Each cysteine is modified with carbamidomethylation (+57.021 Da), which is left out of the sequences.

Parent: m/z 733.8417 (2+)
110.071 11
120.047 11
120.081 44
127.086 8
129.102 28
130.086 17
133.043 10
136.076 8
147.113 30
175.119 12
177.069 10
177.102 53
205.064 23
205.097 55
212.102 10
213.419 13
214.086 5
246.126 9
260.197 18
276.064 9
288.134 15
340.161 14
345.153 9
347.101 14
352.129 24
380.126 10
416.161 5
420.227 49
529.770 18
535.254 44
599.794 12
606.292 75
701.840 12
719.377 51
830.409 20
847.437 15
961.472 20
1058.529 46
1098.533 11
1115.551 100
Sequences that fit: {"GFM(ox)GPNQLADCLK": "99%"}
Chemical formula: C62H99N17O20S2
Precursor mass error: -0.4 ppm
Cleavages seen: 11 of 12
Protein: Malate dehydrogenase (DPMN_015917, A0A9D4S426)
Location: 79-91
Organism: Dreissena polymorpha
Measured neutral mass: 1465.669 Da
Labelled peaks:
120.081	immonium F
129.102	y1-H2O+
130.086	y1-NH3+
133.043	immonium C(cam)
147.113	y1+
177.069	M(ox)G-CO internal
177.102	a2+
205.064	M(ox)G internal
205.097	b2+
212.102	PN internal
260.197	y2+
276.064	DC internal
288.134	b3-CH4SO+
340.161	PNQ internal
345.153	b4-CH4SO+
347.101	ADC internal
352.129	b3+
416.161	M(ox)GPN internal
420.227	y3+
529.770	y9++
535.254	y4+
606.292	y5+
701.840	precursor-CH4SO++
719.377	y6+
830.409	y7-NH3+
847.437	y7+
961.472	y8+
1058.529	y9+
1098.533	y10-NH3+
1115.551	y10+

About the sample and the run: This one is from Dreissena polymorpha. The enzyme used for digestion was trypsin. Spectra were acquired on Q Exactive.